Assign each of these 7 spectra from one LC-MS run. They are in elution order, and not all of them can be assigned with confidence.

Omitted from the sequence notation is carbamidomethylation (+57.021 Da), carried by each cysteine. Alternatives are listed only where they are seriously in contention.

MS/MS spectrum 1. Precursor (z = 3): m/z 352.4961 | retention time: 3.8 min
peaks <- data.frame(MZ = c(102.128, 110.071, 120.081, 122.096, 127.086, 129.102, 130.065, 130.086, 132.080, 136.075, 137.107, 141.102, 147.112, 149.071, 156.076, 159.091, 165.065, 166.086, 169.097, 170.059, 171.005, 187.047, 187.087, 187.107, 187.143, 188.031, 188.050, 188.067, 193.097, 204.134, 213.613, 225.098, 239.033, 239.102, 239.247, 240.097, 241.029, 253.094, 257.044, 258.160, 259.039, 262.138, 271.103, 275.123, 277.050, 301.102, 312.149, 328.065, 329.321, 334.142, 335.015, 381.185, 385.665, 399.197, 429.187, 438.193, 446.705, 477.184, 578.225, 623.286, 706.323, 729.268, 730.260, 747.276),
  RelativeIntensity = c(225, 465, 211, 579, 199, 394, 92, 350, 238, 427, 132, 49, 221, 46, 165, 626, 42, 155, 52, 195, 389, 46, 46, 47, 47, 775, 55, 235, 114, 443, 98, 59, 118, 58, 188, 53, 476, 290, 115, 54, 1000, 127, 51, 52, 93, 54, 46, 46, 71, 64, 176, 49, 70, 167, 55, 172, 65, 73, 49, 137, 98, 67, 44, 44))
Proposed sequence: VWM(ox)SHHDK
ID confidence: leaning, 80%
Neutral mass: 1054.466 Da
Fragment ions:
110.071  imm. H
129.102  y1-H2O
130.086  y1-NH3
147.112  y1
159.091  imm. W
258.160  a2
262.138  y2
312.149  y5²⁺
381.185  y3-H2O
385.665  y6²⁺
399.197  y3
477.184  SHHD internal
623.286  y5
706.323  y6-CH4SO

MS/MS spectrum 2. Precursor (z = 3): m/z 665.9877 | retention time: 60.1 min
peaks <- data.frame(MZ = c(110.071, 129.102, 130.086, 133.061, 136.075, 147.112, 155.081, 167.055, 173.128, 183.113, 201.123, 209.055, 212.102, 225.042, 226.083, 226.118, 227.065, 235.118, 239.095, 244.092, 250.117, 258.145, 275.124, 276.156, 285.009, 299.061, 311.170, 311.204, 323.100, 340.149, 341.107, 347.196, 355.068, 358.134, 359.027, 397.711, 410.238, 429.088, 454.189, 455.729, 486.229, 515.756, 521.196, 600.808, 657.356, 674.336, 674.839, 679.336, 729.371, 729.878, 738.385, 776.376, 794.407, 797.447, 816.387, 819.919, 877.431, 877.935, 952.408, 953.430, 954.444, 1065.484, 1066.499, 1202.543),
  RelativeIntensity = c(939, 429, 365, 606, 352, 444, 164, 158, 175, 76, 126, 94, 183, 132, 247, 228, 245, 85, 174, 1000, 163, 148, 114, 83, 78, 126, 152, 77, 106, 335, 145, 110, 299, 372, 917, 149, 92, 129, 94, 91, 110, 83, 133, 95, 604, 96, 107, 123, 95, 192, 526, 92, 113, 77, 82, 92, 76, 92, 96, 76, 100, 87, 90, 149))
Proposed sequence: no peptide assigned
Neutral mass: 1994.941 Da

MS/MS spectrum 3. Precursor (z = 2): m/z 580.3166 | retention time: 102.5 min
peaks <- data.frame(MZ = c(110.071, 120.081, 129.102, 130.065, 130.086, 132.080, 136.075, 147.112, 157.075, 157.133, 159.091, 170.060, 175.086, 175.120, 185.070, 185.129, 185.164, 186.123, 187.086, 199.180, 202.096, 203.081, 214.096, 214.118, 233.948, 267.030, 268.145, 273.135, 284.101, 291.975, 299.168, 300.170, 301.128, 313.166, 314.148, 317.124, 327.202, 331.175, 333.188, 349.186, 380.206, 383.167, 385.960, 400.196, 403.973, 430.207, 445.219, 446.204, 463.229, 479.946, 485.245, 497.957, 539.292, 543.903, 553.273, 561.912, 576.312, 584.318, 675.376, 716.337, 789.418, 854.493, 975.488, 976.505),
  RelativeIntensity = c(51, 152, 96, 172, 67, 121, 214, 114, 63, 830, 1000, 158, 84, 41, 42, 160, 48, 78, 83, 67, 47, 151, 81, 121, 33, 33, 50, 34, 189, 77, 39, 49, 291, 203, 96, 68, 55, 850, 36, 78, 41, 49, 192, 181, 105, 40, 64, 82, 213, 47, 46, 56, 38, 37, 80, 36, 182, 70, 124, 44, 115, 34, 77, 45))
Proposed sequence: AIWNVINW(ox)K
ID confidence: leaning, 75%
Neutral mass: 1158.619 Da
Fragment ions:
129.102  y1-H2O
130.086  y1-NH3
147.112  y1
157.133  a2
159.091  imm. W
185.129  b2
327.202  NVI internal
331.175  y2-H2O
349.186  y2
400.196  WNV internal
430.207  INW(ox) internal
445.219  y3-H2O
446.204  y3-NH3
463.229  y3
485.245  b4
576.312  y4
584.318  b5
675.376  y5
789.418  y6
975.488  y7

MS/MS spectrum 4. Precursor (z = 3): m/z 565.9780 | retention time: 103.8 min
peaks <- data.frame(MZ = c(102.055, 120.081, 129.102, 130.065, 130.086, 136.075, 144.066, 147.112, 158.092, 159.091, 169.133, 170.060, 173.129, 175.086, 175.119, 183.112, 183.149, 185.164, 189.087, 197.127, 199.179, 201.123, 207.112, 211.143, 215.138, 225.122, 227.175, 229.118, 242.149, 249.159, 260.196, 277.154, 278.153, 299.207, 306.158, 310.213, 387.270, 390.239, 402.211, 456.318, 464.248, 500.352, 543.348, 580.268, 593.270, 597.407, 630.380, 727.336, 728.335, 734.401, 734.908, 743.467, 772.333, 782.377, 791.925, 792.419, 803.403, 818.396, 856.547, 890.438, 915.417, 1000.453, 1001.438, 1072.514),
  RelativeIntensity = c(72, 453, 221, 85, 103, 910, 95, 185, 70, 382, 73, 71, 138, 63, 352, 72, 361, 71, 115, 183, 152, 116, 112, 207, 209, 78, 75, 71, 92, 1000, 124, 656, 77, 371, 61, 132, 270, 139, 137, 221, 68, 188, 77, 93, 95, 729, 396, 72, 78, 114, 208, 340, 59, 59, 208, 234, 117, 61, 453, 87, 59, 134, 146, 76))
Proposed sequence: unidentified
Neutral mass: 1694.912 Da

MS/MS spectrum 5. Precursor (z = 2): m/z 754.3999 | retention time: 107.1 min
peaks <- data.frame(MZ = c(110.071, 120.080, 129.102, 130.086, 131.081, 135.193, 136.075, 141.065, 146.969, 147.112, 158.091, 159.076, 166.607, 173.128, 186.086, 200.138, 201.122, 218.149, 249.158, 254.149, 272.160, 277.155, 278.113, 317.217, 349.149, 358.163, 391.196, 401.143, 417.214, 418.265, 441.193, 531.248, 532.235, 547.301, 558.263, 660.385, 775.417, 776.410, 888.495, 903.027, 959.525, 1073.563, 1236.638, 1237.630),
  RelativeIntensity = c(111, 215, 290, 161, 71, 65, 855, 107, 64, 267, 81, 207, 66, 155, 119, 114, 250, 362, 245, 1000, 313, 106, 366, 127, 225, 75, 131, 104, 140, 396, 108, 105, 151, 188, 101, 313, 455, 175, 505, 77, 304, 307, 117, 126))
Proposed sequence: no reliable match
Neutral mass: 1506.785 Da

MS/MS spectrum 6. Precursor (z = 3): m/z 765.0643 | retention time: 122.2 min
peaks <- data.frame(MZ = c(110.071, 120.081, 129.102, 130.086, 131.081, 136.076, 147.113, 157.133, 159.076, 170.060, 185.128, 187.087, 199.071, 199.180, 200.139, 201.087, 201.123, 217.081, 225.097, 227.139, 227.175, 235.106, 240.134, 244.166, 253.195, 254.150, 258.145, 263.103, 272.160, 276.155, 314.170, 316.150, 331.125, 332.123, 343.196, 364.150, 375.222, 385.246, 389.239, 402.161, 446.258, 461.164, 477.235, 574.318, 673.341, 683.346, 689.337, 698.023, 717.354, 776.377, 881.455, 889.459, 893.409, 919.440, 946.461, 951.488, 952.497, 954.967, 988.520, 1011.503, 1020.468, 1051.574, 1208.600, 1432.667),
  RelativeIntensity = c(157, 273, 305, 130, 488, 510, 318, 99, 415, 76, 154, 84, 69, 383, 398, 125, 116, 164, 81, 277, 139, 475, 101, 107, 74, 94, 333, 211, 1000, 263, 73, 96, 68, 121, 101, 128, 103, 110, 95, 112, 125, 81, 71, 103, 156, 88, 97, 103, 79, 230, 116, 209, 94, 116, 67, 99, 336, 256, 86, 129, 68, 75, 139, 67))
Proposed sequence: no reliable match
Neutral mass: 2292.171 Da

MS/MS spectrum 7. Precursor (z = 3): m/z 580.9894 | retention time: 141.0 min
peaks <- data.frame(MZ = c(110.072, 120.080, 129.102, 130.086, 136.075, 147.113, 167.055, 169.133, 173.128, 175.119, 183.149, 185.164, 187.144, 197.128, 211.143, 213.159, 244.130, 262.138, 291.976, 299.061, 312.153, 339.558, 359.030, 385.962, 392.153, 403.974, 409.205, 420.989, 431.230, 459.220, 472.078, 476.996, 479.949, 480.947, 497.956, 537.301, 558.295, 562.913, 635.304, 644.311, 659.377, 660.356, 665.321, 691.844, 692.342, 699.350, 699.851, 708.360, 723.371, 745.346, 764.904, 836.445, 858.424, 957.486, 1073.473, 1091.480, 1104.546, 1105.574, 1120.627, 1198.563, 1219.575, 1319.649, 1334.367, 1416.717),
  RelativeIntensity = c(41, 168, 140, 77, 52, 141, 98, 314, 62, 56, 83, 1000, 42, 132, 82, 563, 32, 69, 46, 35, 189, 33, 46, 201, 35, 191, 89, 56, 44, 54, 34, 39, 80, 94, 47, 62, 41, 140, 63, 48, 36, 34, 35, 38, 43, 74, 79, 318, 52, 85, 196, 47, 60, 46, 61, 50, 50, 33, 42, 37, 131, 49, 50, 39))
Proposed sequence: IVLPVDFVIADKFDK with a sodium ion in place of a proton (+21.982 Da) (unlocalised)
ID confidence: fairly confident, 90%
Protein: Phosphoglycerate kinase (DASC09_031200, A0AAV5QN90); Position in protein: 278-292; Neutral mass: 1739.946 Da
Fragment ions:
120.080  imm. F
129.102  y1-H2O
130.086  y1-NH3
147.113  y1
169.133  PV-CO internal
183.149  LP-CO internal
185.164  a2
197.128  PV internal
211.143  LP internal
213.159  b2
244.130  y2-H2O
262.138  y2
312.153  PVD internal
409.205  y3
459.220  PVDF internal
537.301  y4
699.350  y12-H2O²⁺
699.851  y12-NH3²⁺
708.360  y12²⁺
745.346  y6
764.904  y13²⁺
858.424  y7
957.486  y8
1219.575  y10

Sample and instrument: The sample was sourced from Saccharomycopsis capsularis. Proteins were cut into peptides with trypsin. Fragmentation: HCD; instrument: Q Exactive.